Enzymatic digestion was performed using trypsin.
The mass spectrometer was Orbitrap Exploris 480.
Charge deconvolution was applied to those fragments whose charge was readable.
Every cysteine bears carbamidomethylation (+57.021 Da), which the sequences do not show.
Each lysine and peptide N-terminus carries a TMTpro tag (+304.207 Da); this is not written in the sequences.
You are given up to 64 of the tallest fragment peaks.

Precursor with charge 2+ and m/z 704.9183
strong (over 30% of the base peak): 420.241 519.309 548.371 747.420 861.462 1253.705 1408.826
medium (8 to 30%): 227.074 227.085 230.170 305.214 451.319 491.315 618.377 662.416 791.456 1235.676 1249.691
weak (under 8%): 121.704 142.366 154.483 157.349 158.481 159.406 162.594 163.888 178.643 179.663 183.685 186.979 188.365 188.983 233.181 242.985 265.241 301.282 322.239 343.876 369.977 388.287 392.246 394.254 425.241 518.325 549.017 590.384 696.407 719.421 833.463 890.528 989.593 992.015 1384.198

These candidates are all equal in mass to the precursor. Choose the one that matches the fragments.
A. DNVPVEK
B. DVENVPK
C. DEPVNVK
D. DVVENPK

The answer is D, DVVENPK. Matched b and y ions per candidate: 3 for A, 7 for B, 3 for C and 11 for D.

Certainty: near certain, 99%
Peaks accounted for: 451.319: y1, 548.371: y2, 662.416: y3, 791.456: y4, 890.528: y5, 989.593: y6, 420.241: b1, 519.309: b2, 618.377: b3, 747.420: b4, 861.462: b5, 392.246: a1, 491.315: a2, 590.384: a3, 719.421: a4, 833.463: a5, 696.407: precursor-17^2, 1408.826: precursor, 305.214: cleaved tag